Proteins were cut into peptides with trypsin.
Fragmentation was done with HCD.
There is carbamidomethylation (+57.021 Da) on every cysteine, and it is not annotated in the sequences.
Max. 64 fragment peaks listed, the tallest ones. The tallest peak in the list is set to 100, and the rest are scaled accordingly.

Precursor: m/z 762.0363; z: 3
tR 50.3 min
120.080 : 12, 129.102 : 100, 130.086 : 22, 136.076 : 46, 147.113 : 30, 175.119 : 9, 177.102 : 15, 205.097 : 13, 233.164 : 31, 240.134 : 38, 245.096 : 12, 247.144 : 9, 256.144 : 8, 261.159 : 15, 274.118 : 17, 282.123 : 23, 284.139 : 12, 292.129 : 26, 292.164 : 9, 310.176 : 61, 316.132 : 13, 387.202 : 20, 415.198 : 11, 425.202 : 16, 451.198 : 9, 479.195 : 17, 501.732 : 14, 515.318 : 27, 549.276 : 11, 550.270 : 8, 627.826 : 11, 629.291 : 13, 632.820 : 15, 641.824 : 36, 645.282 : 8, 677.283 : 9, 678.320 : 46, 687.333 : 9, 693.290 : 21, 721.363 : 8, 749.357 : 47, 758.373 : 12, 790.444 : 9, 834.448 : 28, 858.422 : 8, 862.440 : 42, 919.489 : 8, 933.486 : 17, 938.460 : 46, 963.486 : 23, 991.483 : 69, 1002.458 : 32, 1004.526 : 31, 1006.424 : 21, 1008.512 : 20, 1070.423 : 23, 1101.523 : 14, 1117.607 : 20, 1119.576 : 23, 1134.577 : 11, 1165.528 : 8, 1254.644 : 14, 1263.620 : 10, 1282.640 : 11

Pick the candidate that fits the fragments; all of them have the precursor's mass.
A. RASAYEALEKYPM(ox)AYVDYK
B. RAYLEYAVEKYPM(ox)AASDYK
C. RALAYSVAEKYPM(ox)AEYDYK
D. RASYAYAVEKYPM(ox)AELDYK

Selected: A, RASAYEALEKYPM(ox)AYVDYK. Totals of matched b and y ions: 16 for A, 3 for B, 3 for C and 4 for D.

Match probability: 99%
Assigned peaks: y1-H2O = 129.102; b9 = 991.483; y2 = 310.176; b7 = 749.357; imm. Y = 136.076; y8-CH4SO = 938.460; b6 = 678.320; b8 = 862.440; b11²⁺ = 641.824; y8 = 1002.458; y1 = 147.113; a8 = 834.448; b10 = 1119.576; a9 = 963.486; y1-NH3 = 130.086; int. PM(ox)AYVD = 693.290; int. YPM(ox)A = 479.195; y3 = 425.202; b11-H2O²⁺ = 632.820; y9-CH4SO = 1101.523; a11 = 1254.644; y8²⁺ = 501.732; int. PM(ox)A = 316.132; y6 = 758.373; int. PM(ox) = 245.096; b11 = 1282.640; b5 = 549.276; y5 = 687.333; y2-H2O = 292.164; y9 = 1165.528; a7 = 721.363